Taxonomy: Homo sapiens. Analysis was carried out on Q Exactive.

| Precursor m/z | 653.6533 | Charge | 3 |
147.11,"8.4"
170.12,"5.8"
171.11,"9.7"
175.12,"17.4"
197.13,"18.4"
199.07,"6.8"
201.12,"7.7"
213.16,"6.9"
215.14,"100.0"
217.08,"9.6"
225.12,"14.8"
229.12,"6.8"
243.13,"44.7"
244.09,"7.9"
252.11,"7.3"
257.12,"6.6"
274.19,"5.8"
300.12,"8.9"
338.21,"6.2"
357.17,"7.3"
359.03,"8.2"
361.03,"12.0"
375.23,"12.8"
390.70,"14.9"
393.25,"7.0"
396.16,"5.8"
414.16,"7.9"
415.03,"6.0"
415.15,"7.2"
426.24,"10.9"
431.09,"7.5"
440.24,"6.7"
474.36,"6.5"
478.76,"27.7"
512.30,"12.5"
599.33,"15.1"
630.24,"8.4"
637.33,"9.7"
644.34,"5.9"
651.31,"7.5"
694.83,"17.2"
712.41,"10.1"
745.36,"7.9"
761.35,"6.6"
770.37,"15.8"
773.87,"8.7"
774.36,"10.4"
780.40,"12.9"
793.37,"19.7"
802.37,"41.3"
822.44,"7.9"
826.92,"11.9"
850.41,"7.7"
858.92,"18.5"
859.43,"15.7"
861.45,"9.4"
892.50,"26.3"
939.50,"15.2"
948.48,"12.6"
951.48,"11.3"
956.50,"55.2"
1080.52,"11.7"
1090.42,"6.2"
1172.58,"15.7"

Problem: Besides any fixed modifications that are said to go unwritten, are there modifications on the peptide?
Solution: Yes (oxidation on M12).

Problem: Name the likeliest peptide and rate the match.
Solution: EIIGGTSESEPM(+15.99)LSHTVR, confident, 99%

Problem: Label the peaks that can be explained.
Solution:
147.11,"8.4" n/a
170.12,"5.8" n/a
171.11,"9.7" int(IG)
175.12,"17.4" y1
197.13,"18.4" n/a
199.07,"6.8" int(SE-H2O)
201.12,"7.7" int(LS)
213.16,"6.9" n/a
215.14,"100.0" a2
217.08,"9.6" int(SE)
225.12,"14.8" b2-H2O
229.12,"6.8" n/a
243.13,"44.7" b2
244.09,"7.9" n/a
252.11,"7.3" n/a
257.12,"6.6" n/a
274.19,"5.8" y2
300.12,"8.9" n/a
338.21,"6.2" b3-H2O
357.17,"7.3" n/a
359.03,"8.2" n/a
361.03,"12.0" n/a
375.23,"12.8" y3
390.70,"14.9" n/a
393.25,"7.0" n/a
396.16,"5.8" n/a
414.16,"7.9" n/a
415.03,"6.0" n/a
415.15,"7.2" n/a
426.24,"10.9" n/a
431.09,"7.5" n/a
440.24,"6.7" n/a
474.36,"6.5" n/a
478.76,"27.7" y8(2+)
512.30,"12.5" y4
599.33,"15.1" y5
630.24,"8.4" n/a
637.33,"9.7" n/a
644.34,"5.9" n/a
651.31,"7.5" y11(2+)
694.83,"17.2" y12(2+)
712.41,"10.1" y6
745.36,"7.9" y13(2+)
761.35,"6.6" n/a
770.37,"15.8" y15-CH4SO(2+)
773.87,"8.7" y14(2+)
774.36,"10.4" y14(2+)+i
780.40,"12.9" n/a
793.37,"19.7" y15-H2O(2+)
802.37,"41.3" y15(2+)
822.44,"7.9" n/a
826.92,"11.9" y16-CH4SO(2+)
850.41,"7.7" y16-NH3(2+)
858.92,"18.5" y16(2+)
859.43,"15.7" y7
861.45,"9.4" n/a
892.50,"26.3" y8-CH4SO
939.50,"15.2" n/a
948.48,"12.6" n/a
951.48,"11.3" n/a
956.50,"55.2" y8
1080.52,"11.7" n/a
1090.42,"6.2" n/a
1172.58,"15.7" y10

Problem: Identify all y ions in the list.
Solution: y1, y2, y3, y4, y5, y6, y7, y8, y10, y11, y12, y13, y14, y15 and y16.

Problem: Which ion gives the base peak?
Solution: m/z 215.14 is assigned as a2, that is, the first 2 residues (EI), charge 1+, minus CO.